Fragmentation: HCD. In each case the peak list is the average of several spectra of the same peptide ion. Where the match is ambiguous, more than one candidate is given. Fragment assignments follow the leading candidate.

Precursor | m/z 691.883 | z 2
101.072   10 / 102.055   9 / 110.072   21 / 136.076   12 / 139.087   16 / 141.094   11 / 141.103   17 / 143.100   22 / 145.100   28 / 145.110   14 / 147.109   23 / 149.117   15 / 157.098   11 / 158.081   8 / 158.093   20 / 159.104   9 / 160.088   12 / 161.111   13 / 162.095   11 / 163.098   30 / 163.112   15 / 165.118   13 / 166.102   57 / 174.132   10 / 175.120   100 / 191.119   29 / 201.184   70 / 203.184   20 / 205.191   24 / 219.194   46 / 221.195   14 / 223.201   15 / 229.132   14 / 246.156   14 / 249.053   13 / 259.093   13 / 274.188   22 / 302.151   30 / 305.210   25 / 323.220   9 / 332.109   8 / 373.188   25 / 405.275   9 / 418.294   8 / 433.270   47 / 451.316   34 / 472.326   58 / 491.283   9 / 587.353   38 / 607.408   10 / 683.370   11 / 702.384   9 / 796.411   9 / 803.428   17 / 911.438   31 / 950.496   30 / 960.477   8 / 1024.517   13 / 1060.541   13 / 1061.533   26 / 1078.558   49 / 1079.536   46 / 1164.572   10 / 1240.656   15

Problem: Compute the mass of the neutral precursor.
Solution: M = (m/z − 1.00728) × 2 = 1381.751 Da.

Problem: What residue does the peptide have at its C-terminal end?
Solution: R (arginine).

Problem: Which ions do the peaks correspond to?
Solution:
175.120,y(1)
246.156,y(2)
472.326,y(4)
587.353,y(5)
702.384,y(6)
803.428,y(7)
950.496,y(8)
433.270,b(1)
796.411,b(4)
911.438,b(5)
1024.517,b(6)
158.093,y(1)-17
229.132,y(2)-17
405.275,a(1)
683.370,parent-17^2
332.109,int(TDD)
101.072,imm Q
305.210,cleaved tag

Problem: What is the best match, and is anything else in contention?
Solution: [+304.2054]-QFTDDLIAR
ID confidence: secure, 99%
Could also be: nothing close

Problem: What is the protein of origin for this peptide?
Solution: L-serine dehydratase 2 (sdaB, P30744), residues 28 to 36.

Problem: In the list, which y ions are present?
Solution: y1, y2, y4, y5, y6, y7 and y8.